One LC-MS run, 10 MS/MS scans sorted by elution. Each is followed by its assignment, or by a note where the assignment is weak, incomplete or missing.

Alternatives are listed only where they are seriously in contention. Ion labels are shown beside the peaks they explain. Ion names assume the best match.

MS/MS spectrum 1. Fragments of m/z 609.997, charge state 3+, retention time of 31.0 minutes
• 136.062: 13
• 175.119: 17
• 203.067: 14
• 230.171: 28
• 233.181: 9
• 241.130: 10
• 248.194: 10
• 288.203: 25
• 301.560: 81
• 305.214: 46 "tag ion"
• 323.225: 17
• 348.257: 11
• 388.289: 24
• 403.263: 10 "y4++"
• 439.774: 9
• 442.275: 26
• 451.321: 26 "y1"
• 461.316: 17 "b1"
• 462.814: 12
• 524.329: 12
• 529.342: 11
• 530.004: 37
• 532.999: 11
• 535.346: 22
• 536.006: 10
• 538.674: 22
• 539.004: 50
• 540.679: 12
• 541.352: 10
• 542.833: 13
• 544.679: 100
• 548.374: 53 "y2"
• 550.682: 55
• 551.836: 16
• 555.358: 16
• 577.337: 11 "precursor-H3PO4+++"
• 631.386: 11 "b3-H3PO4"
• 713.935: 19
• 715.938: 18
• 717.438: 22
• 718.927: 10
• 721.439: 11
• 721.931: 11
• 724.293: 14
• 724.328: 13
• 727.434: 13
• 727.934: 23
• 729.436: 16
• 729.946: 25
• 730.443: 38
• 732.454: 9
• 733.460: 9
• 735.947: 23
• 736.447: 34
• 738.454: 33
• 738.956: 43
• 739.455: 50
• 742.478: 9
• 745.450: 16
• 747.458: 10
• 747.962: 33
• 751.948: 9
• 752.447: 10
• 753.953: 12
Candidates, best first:
* [TMTpro]-RT[Phospho]ST[Phospho]LTRPK[TMTpro] (prob. 0.35)
* [TMTpro]-RTS[Phospho]T[Phospho]LTRPK[TMTpro] (prob. 0.30)
* [TMTpro]-RT[Phospho]STLT[Phospho]RPK[TMTpro] (prob. 0.10)
* [TMTpro]-RTS[Phospho]TLT[Phospho]RPK[TMTpro] (prob. 0.10)
* none of these (prob. 0.15)

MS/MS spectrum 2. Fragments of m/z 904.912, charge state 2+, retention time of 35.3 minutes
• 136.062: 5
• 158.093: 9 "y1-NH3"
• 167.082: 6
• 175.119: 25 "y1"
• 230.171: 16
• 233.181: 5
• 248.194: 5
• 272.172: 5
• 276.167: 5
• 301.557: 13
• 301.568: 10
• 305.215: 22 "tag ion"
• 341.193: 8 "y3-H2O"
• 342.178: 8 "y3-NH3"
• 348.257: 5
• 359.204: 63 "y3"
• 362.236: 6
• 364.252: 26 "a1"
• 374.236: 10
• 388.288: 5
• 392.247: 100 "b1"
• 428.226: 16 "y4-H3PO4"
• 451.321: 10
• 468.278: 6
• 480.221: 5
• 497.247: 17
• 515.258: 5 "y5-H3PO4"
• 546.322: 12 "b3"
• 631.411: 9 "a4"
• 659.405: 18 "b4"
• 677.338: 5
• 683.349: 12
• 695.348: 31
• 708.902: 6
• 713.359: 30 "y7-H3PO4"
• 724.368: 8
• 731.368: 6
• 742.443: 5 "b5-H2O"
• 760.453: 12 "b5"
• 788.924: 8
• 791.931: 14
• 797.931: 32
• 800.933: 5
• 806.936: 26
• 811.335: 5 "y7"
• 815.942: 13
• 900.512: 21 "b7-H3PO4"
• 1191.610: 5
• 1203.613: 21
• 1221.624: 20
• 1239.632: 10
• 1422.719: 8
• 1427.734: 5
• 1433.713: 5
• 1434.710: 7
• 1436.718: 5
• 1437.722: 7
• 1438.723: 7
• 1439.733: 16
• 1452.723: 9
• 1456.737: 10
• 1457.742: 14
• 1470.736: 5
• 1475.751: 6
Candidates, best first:
* [TMTpro]-SPGLTAS[Phospho]PTSS[Phospho]PSR (prob. 0.98)
Monoisotopic mass: 1807.8079 Da
Bonds covered: 7 of 13
Taxon: Mus musculus

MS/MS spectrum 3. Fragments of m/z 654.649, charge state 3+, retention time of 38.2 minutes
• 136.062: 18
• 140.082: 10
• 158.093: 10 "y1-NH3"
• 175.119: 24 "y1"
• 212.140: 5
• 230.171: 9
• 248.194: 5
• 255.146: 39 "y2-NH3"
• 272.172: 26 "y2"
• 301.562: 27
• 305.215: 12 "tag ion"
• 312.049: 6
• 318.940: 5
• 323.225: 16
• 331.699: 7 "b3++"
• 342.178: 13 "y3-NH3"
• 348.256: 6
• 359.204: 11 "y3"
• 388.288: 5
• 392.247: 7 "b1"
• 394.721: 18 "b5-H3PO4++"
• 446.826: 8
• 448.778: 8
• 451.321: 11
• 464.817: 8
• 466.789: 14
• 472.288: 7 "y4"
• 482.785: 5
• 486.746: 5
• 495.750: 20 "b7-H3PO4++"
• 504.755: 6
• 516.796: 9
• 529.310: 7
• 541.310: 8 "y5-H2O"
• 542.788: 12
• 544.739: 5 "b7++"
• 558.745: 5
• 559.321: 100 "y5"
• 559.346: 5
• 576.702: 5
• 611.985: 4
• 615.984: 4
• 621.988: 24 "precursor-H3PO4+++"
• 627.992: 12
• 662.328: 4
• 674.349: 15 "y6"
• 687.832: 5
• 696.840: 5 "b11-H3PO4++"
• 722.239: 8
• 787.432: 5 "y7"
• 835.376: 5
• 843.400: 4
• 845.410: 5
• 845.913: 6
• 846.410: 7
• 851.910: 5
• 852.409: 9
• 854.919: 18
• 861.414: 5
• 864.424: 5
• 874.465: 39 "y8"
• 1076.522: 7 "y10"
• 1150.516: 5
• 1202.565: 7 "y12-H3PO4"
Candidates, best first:
* [TMTpro]-SNRGS[Phospho]SDSLDSLSPR (prob. 0.98)
Monoisotopic mass: 1960.9176 Da
Bonds covered: 11 of 14
Taxon: Mus musculus

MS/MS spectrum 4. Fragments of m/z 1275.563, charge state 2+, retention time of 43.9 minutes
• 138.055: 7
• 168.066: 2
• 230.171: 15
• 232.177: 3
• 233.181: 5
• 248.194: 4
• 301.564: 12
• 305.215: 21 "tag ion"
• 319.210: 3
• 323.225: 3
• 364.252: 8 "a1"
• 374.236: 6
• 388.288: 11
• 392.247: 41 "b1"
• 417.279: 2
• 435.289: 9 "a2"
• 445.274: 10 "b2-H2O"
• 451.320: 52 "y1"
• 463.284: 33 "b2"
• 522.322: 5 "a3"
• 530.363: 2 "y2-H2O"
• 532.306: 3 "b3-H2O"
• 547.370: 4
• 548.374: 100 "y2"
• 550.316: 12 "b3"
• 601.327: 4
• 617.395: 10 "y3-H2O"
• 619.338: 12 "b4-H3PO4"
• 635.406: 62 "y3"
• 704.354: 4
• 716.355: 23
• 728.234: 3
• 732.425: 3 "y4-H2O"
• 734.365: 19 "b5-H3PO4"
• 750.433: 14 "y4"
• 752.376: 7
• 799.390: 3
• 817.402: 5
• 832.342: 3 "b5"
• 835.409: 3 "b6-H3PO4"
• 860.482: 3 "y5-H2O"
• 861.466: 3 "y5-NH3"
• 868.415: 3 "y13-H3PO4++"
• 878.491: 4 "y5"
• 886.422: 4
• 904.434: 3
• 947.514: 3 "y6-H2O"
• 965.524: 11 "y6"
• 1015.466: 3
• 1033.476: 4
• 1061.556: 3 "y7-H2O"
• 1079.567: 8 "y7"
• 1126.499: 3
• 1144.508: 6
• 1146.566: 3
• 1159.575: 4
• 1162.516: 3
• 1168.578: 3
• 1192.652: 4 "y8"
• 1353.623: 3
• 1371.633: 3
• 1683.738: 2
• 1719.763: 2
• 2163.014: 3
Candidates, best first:
* [TMTpro]-SASS[Phospho]DTS[Phospho]EELNSQDSPK[TMTpro] (prob. 0.65)
* [TMTpro]-SASSDT[Phospho]S[Phospho]EELNSQDSPK[TMTpro] (prob. 0.30)
* [TMTpro]-SASS[Phospho]DT[Phospho]SEELNSQDSPK[TMTpro] (prob. 0.05)
Taxon: Mus musculus

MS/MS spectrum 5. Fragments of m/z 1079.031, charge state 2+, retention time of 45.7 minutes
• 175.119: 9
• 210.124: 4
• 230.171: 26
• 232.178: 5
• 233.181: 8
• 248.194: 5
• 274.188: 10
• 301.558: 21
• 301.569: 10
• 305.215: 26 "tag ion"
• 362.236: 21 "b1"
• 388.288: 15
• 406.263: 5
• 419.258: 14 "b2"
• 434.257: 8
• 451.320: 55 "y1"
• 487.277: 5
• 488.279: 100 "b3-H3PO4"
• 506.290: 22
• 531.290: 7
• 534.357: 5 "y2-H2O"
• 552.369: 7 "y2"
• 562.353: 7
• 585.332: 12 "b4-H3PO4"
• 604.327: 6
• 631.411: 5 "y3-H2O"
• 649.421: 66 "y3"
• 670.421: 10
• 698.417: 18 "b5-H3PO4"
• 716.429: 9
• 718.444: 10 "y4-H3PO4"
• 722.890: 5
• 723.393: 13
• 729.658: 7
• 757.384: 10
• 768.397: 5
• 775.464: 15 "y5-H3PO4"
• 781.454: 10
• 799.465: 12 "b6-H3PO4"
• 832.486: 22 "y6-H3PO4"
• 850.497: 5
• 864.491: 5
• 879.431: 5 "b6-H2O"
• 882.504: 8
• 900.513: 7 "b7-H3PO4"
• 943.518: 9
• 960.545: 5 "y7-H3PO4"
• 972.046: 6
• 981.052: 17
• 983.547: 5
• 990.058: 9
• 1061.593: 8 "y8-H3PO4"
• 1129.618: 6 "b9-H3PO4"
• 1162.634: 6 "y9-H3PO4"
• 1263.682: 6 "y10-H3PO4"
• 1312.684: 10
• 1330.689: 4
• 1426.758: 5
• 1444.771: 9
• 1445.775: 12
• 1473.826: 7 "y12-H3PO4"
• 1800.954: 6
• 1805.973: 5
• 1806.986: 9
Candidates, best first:
* [TMTpro]-GGS[Phospho]PLTTTQGGS[Phospho]PTK[TMTpro] (prob. 0.95)
Monoisotopic mass: 2156.0413 Da
Bonds covered: 5 of 14
Taxon: Mus musculus

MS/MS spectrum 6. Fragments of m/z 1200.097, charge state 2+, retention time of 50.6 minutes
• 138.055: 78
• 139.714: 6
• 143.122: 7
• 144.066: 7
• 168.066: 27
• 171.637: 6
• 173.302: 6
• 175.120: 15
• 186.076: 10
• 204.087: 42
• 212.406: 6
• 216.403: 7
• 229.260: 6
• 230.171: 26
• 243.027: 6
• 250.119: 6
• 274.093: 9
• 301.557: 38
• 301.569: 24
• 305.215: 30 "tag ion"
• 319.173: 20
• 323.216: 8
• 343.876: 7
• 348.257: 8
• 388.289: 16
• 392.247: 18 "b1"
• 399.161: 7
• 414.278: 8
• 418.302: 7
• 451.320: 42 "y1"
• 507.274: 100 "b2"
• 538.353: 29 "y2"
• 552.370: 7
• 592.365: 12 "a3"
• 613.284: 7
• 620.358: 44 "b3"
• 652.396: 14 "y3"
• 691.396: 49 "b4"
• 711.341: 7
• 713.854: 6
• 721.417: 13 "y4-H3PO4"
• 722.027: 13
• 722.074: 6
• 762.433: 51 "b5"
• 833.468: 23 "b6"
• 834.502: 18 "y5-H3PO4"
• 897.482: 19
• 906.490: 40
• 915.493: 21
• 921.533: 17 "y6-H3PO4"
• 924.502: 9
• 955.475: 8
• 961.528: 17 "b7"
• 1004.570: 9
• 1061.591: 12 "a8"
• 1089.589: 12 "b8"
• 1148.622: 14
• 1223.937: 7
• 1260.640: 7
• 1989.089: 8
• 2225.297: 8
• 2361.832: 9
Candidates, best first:
* [TMTpro]-SDIAAAQQSGM[Oxidation]SLS[Phospho]NSK[TMTpro] (prob. 0.99)
Monoisotopic mass: 2398.1697 Da
Bonds covered: 11 of 16
Taxon: Mus musculus

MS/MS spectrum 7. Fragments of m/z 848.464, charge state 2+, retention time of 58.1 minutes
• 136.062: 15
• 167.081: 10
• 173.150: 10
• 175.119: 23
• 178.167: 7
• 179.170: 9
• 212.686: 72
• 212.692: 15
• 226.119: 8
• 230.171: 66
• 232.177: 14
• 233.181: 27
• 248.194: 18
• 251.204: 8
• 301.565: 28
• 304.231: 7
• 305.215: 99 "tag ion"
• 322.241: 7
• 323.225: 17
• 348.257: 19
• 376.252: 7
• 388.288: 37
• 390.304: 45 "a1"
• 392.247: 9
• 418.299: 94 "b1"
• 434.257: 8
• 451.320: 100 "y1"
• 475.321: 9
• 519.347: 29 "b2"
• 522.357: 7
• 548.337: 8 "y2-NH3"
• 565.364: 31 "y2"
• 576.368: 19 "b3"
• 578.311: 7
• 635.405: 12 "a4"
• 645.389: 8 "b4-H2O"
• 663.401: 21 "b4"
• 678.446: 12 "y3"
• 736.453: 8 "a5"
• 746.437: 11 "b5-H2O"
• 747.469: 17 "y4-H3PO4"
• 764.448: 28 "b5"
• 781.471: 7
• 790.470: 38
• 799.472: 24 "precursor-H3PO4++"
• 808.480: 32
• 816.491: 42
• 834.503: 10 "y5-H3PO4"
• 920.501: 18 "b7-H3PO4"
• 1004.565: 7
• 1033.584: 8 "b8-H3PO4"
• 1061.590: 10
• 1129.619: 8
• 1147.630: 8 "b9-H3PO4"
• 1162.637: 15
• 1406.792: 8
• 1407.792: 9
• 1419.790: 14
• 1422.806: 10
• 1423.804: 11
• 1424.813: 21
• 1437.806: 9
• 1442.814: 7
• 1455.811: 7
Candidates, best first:
* [TMTpro]-LTGSTSS[Phospho]LNK[TMTpro] (prob. 0.90)
* [TMTpro]-LTGSTS[Phospho]SLNK[TMTpro] (prob. 0.10)
Monoisotopic mass: 1694.9101 Da
Bonds covered: 8 of 9
Taxon: Mus musculus

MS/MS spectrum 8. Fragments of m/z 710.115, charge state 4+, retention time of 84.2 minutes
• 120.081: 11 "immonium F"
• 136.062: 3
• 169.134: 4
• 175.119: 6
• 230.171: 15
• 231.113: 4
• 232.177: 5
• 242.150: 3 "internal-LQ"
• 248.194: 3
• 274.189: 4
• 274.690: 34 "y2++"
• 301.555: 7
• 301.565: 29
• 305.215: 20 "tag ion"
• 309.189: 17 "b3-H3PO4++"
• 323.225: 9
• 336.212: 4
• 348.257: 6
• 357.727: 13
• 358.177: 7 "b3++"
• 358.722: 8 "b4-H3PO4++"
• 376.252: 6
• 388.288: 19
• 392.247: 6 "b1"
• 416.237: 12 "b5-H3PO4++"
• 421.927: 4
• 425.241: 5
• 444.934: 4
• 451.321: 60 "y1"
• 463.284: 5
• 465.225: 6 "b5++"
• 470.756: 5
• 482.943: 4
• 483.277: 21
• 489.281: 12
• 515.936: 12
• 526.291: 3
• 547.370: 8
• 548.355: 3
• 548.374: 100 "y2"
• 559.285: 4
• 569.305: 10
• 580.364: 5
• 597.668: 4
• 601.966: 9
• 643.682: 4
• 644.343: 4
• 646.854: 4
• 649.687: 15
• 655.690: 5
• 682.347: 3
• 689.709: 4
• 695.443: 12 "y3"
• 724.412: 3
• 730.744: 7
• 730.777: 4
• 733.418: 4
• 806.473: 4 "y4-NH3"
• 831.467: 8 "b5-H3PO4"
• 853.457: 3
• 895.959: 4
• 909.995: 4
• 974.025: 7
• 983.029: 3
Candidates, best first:
* [TMTpro]-SRS[Phospho]VDK[TMTpro]S[Phospho]DEELQFPK[TMTpro] (prob. 0.98)
Monoisotopic mass: 2836.4231 Da
Bonds covered: 6 of 14
Taxon: Mus musculus

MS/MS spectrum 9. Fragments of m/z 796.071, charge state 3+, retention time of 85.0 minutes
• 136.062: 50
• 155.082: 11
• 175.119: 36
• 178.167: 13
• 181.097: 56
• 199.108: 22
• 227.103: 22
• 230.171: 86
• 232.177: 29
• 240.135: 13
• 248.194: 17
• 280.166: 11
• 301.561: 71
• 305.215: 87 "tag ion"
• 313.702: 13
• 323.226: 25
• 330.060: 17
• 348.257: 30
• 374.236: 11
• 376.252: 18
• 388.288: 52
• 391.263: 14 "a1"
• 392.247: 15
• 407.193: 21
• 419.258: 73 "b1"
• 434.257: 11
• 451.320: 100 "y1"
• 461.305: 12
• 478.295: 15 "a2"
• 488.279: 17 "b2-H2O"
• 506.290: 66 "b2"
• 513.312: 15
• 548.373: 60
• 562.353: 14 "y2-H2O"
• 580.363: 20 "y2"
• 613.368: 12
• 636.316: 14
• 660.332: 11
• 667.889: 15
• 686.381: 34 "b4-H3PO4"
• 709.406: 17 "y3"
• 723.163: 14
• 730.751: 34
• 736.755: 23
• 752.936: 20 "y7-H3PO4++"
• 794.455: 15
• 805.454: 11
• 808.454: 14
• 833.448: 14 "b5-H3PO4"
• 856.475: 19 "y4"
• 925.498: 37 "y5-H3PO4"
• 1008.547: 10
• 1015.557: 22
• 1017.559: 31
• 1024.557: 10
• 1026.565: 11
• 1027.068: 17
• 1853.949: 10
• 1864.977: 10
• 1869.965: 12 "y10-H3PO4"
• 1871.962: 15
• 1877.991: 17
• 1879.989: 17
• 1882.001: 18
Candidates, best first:
* [TMTpro]-NSPT[Phospho]FK[TMTpro]S[Phospho]FEEK[TMTpro] (prob. 0.95)
Monoisotopic mass: 2385.1840 Da
Bonds covered: 6 of 10
Taxon: Mus musculus

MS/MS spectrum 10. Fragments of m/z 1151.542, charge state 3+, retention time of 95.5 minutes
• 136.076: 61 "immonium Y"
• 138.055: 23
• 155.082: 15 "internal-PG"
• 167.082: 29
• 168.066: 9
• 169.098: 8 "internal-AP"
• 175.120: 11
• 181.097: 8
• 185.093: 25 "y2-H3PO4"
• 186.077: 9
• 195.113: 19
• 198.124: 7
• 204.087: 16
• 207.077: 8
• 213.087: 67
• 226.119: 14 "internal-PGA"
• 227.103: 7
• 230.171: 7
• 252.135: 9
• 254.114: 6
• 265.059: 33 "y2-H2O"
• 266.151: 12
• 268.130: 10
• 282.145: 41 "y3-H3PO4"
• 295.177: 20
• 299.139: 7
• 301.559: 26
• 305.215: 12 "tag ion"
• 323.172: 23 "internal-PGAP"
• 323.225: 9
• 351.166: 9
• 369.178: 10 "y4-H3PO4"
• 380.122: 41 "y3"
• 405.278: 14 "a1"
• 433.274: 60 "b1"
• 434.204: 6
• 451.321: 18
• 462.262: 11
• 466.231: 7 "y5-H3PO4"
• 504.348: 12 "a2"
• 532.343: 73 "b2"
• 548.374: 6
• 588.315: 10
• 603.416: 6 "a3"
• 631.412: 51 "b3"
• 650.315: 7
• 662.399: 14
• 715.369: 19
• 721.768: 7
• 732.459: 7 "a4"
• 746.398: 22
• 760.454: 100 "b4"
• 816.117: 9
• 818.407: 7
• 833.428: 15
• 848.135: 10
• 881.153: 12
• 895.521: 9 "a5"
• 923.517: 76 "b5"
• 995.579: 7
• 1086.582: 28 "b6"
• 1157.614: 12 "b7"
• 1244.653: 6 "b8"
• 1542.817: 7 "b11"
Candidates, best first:
* [TMTpro]-QVVEYYASQGISPGAPRPST[Phospho]PAM[Oxidation]TPSPS[Phospho]P (prob. 0.30)
* [TMTpro]-QVVEYYASQGISPGAPRPSTPAM[Oxidation]T[Phospho]PSPS[Phospho]P (prob. 0.25)
* [TMTpro]-QVVEYYASQGIS[Phospho]PGAPRPSTPAM[Oxidation]TPSPS[Phospho]P (prob. 0.25)
* [TMTpro]-QVVEYYASQGISPGAPRPS[Phospho]TPAM[Oxidation]TPSPS[Phospho]P (prob. 0.10)
* none of these (prob. 0.10)
Taxon: Mus musculus

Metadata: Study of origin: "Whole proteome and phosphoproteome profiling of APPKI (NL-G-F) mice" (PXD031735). This sample is of Mus musculus origin. Conditions of this sample: material: brain. Cleaved with trypsin. Instrument = Q Exactive HF; fragmentation = HCD.